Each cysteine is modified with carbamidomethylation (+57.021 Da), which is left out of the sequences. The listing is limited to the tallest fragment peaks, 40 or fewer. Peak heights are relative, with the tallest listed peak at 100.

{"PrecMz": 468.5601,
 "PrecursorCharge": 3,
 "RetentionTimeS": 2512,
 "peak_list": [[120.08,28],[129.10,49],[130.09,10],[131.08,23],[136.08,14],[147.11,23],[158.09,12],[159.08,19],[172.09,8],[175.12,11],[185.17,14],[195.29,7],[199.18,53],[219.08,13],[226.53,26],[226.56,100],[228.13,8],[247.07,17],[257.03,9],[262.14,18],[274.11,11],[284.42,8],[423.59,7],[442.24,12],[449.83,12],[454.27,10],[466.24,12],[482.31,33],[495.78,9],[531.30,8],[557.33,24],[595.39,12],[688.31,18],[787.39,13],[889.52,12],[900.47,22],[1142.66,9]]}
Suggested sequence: ASDMVLVDMHTGK, confident, 99%
Modified residues: none | Explained intensity: 29% | Cleavages seen: 7 of 12 | Residues the ladder does not order: A1-S2, M4-V5, D8-M9, H10-G12
Explained peaks:
147.11: y1
442.24: y4
688.31: y6
787.39: y7
900.47: y8
159.08: b2
274.11: b3
129.10: y1-H2O
130.09: y1-NH3
131.08: a2

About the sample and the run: Biological source: Fomitopsis pinicola. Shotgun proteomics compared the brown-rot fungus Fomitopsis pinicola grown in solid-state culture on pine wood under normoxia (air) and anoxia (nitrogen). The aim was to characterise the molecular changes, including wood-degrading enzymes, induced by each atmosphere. Protein cleavage by trypsin. Analysis was carried out on Orbitrap Exploris 480.